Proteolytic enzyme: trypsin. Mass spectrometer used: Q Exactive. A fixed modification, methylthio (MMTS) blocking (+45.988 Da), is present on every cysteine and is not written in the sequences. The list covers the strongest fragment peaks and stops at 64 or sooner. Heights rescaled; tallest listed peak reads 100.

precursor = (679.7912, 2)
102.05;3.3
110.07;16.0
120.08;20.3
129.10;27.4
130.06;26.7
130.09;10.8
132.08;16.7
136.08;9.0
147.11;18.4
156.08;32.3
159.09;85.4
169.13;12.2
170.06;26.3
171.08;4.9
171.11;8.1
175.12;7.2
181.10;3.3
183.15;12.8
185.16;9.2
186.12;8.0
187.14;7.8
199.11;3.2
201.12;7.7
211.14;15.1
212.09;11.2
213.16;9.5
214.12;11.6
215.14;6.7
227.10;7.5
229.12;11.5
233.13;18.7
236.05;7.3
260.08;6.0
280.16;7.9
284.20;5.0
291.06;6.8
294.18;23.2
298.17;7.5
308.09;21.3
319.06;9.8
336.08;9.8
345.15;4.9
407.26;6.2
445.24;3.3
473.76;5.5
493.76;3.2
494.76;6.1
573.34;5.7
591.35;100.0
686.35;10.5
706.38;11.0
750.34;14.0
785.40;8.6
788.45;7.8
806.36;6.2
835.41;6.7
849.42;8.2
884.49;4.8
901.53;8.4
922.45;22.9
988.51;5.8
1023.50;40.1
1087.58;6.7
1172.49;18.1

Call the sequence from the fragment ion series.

Taking the precursor at m/z 679.7912 with its charge of 2+, we get a neutral mass of 1357.568 Da.

y series, reading in from the C-terminus, initial value water plus a proton (19.018):
y1 147.11: +128.09 = K
y2 294.18: +147.07 = F
y3 407.26: +113.08 = L/I
y5 591.35: +184.09 = maybe P + S; order not shown
y6 706.38: +115.03 = D
y7 835.41: +129.03 = E
y8 922.45: +87.04 = S
y9 1023.50: +101.05 = T
y10 1172.49: +148.99 = C(+45.99)
End of the y ladder to MH+: 186.09 = W

Partial sequence: WCTSED[184.09 Da]LFK. Mass does not tell L from I, so L stands for either.

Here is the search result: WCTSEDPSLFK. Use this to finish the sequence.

184.09 Da is PS, whose residues add up to 184.085.
Peptide mass: 1357.568 Da (calculated).

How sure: 0.99
Fragment assignments: {"147.11": "y1", "294.18": "y2", "407.26": "y3", "591.35": "y5", "706.38": "y6", "835.41": "y7", "922.45": "y8", "1023.50": "y9", "1172.49": "y10", "336.08": "b2", "129.10": "y1-H2O", "130.09": "y1-NH3", "573.34": "y5-H2O", "308.09": "a2", "201.12": "int(SL)", "280.16": "int(PSL-H2O)", "298.17": "int(PSL)", "445.24": "int(PSLF)", "102.05": "immonium E", "120.08": "immonium F", "159.09": "immonium W"}